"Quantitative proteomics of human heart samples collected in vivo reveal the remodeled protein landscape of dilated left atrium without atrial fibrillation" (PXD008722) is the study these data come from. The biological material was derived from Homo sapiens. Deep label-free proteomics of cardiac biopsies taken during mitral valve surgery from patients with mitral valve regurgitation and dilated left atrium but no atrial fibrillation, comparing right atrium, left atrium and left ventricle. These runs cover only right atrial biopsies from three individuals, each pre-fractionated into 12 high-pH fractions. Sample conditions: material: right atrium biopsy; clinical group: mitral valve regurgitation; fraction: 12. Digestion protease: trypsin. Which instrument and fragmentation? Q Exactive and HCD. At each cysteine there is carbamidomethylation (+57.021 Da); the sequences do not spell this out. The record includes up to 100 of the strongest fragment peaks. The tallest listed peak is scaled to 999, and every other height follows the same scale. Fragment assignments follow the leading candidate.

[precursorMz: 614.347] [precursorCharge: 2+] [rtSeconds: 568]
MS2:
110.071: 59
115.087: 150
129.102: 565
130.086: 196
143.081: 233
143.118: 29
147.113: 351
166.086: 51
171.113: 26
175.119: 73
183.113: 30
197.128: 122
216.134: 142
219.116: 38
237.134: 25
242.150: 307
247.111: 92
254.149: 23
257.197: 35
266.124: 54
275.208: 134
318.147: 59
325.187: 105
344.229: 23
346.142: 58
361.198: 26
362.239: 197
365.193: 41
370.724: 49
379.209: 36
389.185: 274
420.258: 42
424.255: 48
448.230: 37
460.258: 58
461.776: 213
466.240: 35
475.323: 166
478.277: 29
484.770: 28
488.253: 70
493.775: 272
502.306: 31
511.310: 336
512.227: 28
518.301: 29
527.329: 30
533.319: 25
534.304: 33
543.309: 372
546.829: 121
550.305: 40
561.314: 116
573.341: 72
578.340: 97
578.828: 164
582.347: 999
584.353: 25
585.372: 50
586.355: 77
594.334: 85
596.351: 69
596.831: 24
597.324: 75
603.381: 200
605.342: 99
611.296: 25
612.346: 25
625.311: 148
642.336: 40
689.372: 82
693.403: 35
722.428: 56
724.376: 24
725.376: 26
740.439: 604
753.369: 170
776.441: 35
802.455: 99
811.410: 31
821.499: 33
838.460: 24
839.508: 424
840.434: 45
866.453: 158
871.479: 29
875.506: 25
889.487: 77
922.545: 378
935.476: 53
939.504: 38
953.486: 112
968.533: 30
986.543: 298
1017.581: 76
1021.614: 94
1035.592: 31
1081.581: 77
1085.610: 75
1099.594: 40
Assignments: H immonium 110.071, a2 115.087, y1-18 129.102, y1-17 130.086, b2 143.081, internal AV-28 143.118, y1 147.113, internal AV 171.113, internal SK 216.134, internal VM[+15.9949]-28 219.116, internal VH 237.134, b3 242.150, internal VM[+15.9949] 247.111, y2-18 257.197, internal HQ 266.124, y2 275.208, internal AVM[+15.9949] 318.147, b4-64 325.187, y3-18 344.229, y3 362.239, internal VHQ 365.193, y6^2 370.724, internal HQL 379.209, b4 389.185, y7^2 420.258, b5-64 424.255, a5 460.258, y8-64^2 461.776, internal HQLS 466.240, y4 475.323, internal VHQL 478.277, y8-18^2 484.770, b5 488.253, y8^2 493.775, y9-64^2 511.310, internal M[+15.9949]VHQ 512.227, y9-18^2 534.304, y9^2 543.309, y10-64^2 546.829, b6-64 561.314, y10^2 578.828, precursor-64^2 582.347, y5-18 585.372, y5-17 586.355, y5 603.381, precursor-18^2 605.342, b6 625.311, b7-64 689.372, y6-18 722.428, a7 725.376, y6 740.439, b7 753.369, b8-64 802.455, y7-18 821.499, a8 838.460, y7 839.508, b8 866.453, b9-64 889.487, y8-64 922.545, b9-18 935.476, b9 953.486, y8-18 968.533, y8 986.543, b10-64 1017.581, y9-64 1021.614, b10 1081.581, y9 1085.610
Match: AAVM[+15.9949]VHQLSKK
Estimated probability: 99%
PTMs: oxidation on M4
Calculated mass: 1226.6805 Da
Cleavages seen: 10 of 10
Protein: Catenin beta-1 (CTNNB1, P35222)
Species: Homo sapiens
Neutral mass: 1226.679 Da
Residues whose order the peaks leave open: none